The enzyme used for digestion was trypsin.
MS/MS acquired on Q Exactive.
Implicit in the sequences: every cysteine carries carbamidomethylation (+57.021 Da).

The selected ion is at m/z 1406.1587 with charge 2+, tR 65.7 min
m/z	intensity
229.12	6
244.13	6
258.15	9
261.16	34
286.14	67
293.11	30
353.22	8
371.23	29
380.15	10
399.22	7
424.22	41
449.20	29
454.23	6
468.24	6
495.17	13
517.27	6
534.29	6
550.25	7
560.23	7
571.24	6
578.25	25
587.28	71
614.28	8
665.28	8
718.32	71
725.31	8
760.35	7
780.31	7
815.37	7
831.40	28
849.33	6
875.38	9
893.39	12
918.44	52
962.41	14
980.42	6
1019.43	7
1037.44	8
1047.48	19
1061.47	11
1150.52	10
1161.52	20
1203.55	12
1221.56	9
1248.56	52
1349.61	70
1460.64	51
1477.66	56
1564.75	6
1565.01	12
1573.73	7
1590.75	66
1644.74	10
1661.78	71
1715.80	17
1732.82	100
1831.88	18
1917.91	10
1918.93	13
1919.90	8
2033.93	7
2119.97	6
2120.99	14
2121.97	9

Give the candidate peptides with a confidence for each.
IDGLYESDSVAALQTSNESLMYYNK (very high, 99%)

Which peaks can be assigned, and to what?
{"y2": 261.16, "y3": 424.22, "y4": 587.28, "y5": 718.32, "y6": 831.40, "y7": 918.44, "y8": 1047.48, "y9": 1161.52, "y10": 1248.56, "y11": 1349.61, "y12": 1477.66, "y13": 1590.75, "y14": 1661.78, "y15": 1732.82, "y16": 1831.88, "y17": 1918.93, "y19": 2120.99, "b2": 229.12, "b3": 286.14, "b4": 399.22, "b8": 893.39, "b9": 980.42, "b11": 1150.52, "b12": 1221.56, "y2-NH3": 244.13, "y12-NH3": 1460.64, "y15-NH3": 1715.80, "b7-H2O": 760.35, "b8-H2O": 875.38, "b9-H2O": 962.41, "b10-H2O": 1061.47, "b12-H2O": 1203.55, "a3": 258.15, "a4": 371.23, "internal-YE": 293.11, "internal-YES": 380.15, "internal-DGLY": 449.20, "internal-YESD": 495.17}

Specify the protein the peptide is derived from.
Membrane protein TmpA (FUT82_12890, A0AAE6IVQ9, Treponema phagedenis), residues 143 to 167 (not unique: other genes encoding it, 1).

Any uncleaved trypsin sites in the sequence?
The peptide contains none.